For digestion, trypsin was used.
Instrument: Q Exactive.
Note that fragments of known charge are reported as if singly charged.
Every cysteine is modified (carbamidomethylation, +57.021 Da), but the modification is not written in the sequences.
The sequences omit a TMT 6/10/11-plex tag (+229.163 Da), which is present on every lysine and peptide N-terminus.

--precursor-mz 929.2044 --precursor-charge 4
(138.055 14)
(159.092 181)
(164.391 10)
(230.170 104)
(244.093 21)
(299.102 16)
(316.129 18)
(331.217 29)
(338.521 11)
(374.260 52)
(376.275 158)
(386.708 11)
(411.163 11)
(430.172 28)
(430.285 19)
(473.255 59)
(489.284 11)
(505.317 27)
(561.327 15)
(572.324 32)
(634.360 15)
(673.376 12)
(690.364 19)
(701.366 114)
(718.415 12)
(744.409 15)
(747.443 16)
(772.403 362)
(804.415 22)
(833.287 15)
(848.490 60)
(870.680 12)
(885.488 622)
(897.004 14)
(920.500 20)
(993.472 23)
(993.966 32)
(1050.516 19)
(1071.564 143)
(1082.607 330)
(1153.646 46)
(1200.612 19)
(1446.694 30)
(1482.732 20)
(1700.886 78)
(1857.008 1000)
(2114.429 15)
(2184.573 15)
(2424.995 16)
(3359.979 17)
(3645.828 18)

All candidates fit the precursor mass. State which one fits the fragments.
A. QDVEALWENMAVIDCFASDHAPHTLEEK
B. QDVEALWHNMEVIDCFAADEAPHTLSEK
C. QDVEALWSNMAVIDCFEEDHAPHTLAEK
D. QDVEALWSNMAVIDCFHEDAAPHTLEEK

A.

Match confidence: 0.99
Fragment ions: y1 376.275, y2 505.317, y3 634.360, y4 747.443, y5 848.490, y7 1082.607, y8 1153.646, y15^2 993.472, b2 473.255, b3 572.324, b4 701.366, b5 772.403, b6 885.488, b7 1071.564, b8 1200.612, a4 673.376, a5 744.409, int(EN) 244.093, int(WE) 316.129, int(ASDH) 411.163, int(WEN) 430.172, immonium W 159.092, cleaved tag 230.170, y15^2 M+1 993.966